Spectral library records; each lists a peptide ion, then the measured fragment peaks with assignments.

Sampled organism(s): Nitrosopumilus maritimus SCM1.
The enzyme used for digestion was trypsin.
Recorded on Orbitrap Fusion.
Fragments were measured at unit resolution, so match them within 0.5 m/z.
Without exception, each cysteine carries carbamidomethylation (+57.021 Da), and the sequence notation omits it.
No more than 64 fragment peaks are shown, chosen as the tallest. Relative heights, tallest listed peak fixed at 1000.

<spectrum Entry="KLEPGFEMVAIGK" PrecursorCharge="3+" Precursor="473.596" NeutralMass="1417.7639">
<mass_to_charge>932.5 925.5 910.6 908.5 802.5 801.5 798.5 797.4 747.5 740.5 733.5 682.4 673.5 672.4 654.4 648.4 633.4 632.4 620.4 619.4 618.4 603.4 593.3 537.3 536.8 526.3 525.4 507.3 504.3 488.4 487.4 454.8 431.2 413.2 399.3 389.4 388.3 371.3 360.2 353.3 342.2 317.3 302.2 276.2 261.2 258.2 235.2 233.2 231.1 213.1 208.2 207.2 204.2 187.2 186.2 185.2 175.2 162.1 159.1 147.2 136.1 130.1 129.2 120.1</mass_to_charge>
<y>104 92 146 92 108 206 118 338 89 101 92 83 110 177 94 102 74 78 272 120 252 101 146 109 170 113 348 74 129 104 361 111 190 126 75 94 353 192 75 94 109 218 195 271 102 219 216 279 98 92 76 1000 312 118 94 126 108 80 86 242 247 183 339 913</y>
<label>"b8" "" "" "" "b7 M+1" "b7" "" "" "y7" "" "" "" "" "b6" "b6-H2O" "" "" "" "" "y6 M+1" "y6" "" "" "" "" "b5 M+1" "b5" "" "" "y5 M+1" "y5" "" "" "" "" "y4 M+1" "y4" "b3" "" "b3-H2O" "" "y3" "" "" "" "" "" "" "" "" "" "" "y2" "" "" "" "" "" "" "y1" "" "" "y1-H2O" "imm. F"</label>
</spectrum>
ID confidence: near certain

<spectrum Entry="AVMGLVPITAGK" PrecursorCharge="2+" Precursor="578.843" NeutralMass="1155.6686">
<mass_to_charge>987.6 987.2 986.6 971.5 916.5 856.6 855.6 820.4 803.4 802.4 799.5 798.6 785.4 749.3 731.3 728.5 686.4 685.5 674.8 674.4 603.4 587.4 586.4 585.3 568.4 474.3 472.2 458.2 444.2 401.2 396.3 383.2 376.2 375.2 373.2 365.2 359.2 356.1 341.3 329.2 312.2 311.2 303.2 302.2 300.1 275.2 270.2 258.1 257.2 246.2 240.1 211.2 189.1 185.1 183.2 175.1 173.1 171.1 159.1 143.1 141.1 136.1 129.1 120.1</mass_to_charge>
<y>242 44 379 32 67 260 578 63 159 34 52 70 73 41 35 33 81 334 37 175 94 373 1000 33 48 77 69 62 92 63 33 36 177 67 181 33 68 38 52 32 60 72 32 214 38 49 56 56 91 63 55 41 77 41 51 42 32 260 63 437 48 73 41 61</y>
<label>"" "" "y10" "" "" "y9 M+1" "y9" "" "" "" "" "y8" "" "" "" "" "y7 M+1" "y7" "" "" "" "y6 M+1" "y6" "" "y6-H2O" "" "" "" "a5" "" "" "" "y4" "" "" "" "" "" "b4-H2O" "" "" "" "" "b3" "" "y3" "" "" "y3-H2O" "" "" "" "" "" "" "" "" "b2" "" "a2" "" "" "y1-H2O" ""</label>
</spectrum>
ID confidence: near certain

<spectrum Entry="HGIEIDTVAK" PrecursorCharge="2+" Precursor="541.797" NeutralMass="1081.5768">
<mass_to_charge>946.5 945.6 937.6 936.5 909.4 889.5 888.5 867.5 866.5 865.5 855.4 854.4 848.4 847.5 837.5 826.5 821.5 811.5 776.4 775.4 767.4 766.4 749.4 748.4 740.4 738.4 722.4 666.3 665.3 647.3 646.4 550.3 533.3 532.8 524.3 520.3 482.3 437.2 424.2 418.3 338.2 317.3 315.2 308.2 298.2 290.2 271.1 228.2 227.2 218.2 215.2 201.1 200.2 195.1 187.2 171.0 157.1 156.1 147.1 143.1 136.1 130.1 129.1 110.1</mass_to_charge>
<y>422 756 148 183 84 145 292 214 122 301 133 162 145 163 162 138 96 128 102 254 186 437 139 343 91 133 96 194 438 87 171 138 279 261 95 87 112 234 151 388 198 111 82 227 103 143 84 97 98 715 114 206 365 649 261 101 90 178 657 88 97 290 501 1000</y>
<label>"y9 M+1" "y9" "" "b9" "" "y8 M+1" "y8" "" "b8 M+1" "b8" "" "" "" "b8-H2O" "a8" "" "" "" "y7 M+1" "y7" "b7 M+1" "b7" "b7-H2O M+1" "b7-H2O" "" "" "" "b6 M+1" "b6" "" "y6" "b5" "y5" "parent-H2O²⁺" "" "" "" "b4" "" "y4" "" "y3" "" "b3" "" "b3-H2O" "" "" "" "y2" "" "" "y2-H2O" "b2" "" "" "" "" "y1" "" "" "" "y1-H2O" ""</label>
</spectrum>
ID confidence: near certain

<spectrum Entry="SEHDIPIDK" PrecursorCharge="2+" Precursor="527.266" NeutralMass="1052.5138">
<mass_to_charge>923.5 837.4 825.4 824.5 795.4 762.3 709.4 700.4 694.4 692.3 691.3 689.4 688.4 618.4 617.4 582.3 554.3 535.3 519.3 518.8 518.3 516.3 509.8 500.9 472.3 470.3 469.8 469.3 463.3 455.2 437.3 434.2 420.2 419.8 419.3 413.7 413.2 409.1 404.7 404.2 389.2 379.3 375.3 366.2 354.2 348.2 340.2 326.2 262.2 245.2 244.1 232.1 231.1 226.2 209.1 204.1 203.2 201.2 189.1 175.2 147.1 130.1 129.1 110.1</mass_to_charge>
<y>104 100 209 352 123 95 124 167 93 82 90 341 919 181 510 217 105 121 84 428 411 156 102 120 355 195 160 380 83 86 129 101 101 337 597 512 1000 86 228 165 100 131 111 540 91 188 94 106 261 100 162 96 130 119 100 104 367 230 109 121 252 191 367 531</y>
<label>"" "y7" "" "" "" "" "" "y6" "" "" "" "" "" "" "" "b5" "a5" "" "" "" "parent-H2O²⁺" "" "" "" "y4" "" "" "b4" "" "" "" "" "" "" "y7²⁺" "" "" "" "" "" "" "" "y3" "" "b3" "" "" "a3" "y2" "" "y2-H2O" "" "" "" "" "" "" "" "a2" "" "y1" "" "y1-H2O" "imm. H"</label>
</spectrum>
ID confidence: near certain

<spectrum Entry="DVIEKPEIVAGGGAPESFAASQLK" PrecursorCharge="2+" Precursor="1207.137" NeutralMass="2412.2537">
<mass_to_charge>1830.0 1829.0 1797.8 1603.0 1490.9 1489.8 1391.8 1391.1 1390.7 1381.6 1352.6 1351.7 1337.8 1336.7 1320.7 1319.7 1262.7 1239.6 1238.6 1199.2 1198.7 1198.2 1168.5 1167.5 1149.7 1100.6 1100.1 1094.6 1078.6 1077.6 1052.5 1044.1 1043.6 1024.6 1023.6 979.6 979.1 962.5 924.6 851.6 811.5 660.4 656.4 636.4 617.4 598.3 597.4 546.4 517.3 475.3 457.3 439.3 429.3 384.2 371.2 370.2 340.1 328.2 260.1 258.2 243.1 240.1 215.1 187.1</mass_to_charge>
<y>691 1000 100 118 131 430 288 104 591 92 263 249 137 258 179 439 160 312 370 149 248 153 92 186 103 118 96 219 190 475 190 144 221 101 199 254 276 117 210 142 98 92 94 101 135 168 115 172 103 200 456 100 140 133 192 107 152 449 101 179 169 420 262 114</y>
<label>"y19 M+1" "y19" "" "y17" "y16 M+1" "y16" "" "" "y15" "" "" "" "b14 M+1" "b14" "y14 M+1" "y14" "y13" "" "" "" "" "parent-H2O²⁺" "" "" "y23²⁺" "" "y22²⁺" "b10" "y10 M+1" "y10" "" "" "y21²⁺" "b9 M+1" "b9" "" "y20²⁺" "y9-H2O" "b8" "y8" "b7" "" "" "" "y6" "" "" "y5" "" "y4" "b4" "b4-H2O" "a4" "" "y3-NH3" "y3-H2O" "" "b3" "y2" "" "" "" "b2" "a2"</label>
</spectrum>
ID confidence: near certain